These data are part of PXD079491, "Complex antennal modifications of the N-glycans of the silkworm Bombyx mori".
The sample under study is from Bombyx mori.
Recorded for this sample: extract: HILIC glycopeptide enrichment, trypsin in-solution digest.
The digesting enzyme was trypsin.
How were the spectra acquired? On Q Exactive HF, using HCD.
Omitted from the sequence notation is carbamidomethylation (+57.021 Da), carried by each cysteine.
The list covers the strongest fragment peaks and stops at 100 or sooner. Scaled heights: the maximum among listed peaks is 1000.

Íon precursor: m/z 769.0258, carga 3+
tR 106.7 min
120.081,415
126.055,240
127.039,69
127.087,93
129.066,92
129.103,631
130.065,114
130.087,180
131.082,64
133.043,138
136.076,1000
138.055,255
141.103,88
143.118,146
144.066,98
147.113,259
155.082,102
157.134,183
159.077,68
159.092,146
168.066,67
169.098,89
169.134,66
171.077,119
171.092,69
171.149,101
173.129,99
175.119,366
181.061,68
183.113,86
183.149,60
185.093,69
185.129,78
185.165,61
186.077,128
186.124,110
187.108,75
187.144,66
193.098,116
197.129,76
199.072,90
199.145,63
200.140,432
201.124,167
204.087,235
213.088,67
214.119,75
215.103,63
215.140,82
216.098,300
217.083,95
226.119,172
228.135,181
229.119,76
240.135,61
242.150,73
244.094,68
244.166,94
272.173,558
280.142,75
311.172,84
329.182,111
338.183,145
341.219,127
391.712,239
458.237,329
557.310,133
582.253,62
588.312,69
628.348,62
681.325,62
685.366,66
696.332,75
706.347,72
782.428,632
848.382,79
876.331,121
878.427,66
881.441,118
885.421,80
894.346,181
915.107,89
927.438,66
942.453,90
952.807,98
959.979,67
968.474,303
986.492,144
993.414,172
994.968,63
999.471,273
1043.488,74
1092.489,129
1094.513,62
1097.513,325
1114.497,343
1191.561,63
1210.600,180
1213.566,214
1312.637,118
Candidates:
1. ESDGYENVVVVDGCPQVGPER: 0.98
Molecular formula: C96H149N27O37S
Matched intensity: 27%
Bond coverage: 12 of 20
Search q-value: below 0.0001
Assigned peaks:
- imm C(cam), 133.043
- imm Y, 136.076
- y1, 175.119
- b2-18, 199.072
- b2, 217.083
- y7^2+, 391.712
- y4, 458.237
- y5, 557.310
- y6, 685.366
- b8, 894.346
- y8, 942.453
- b9, 993.414
- y9, 999.471
- b10, 1092.489
- y10, 1114.497
- b11, 1191.561
- y11, 1213.566
- y12, 1312.637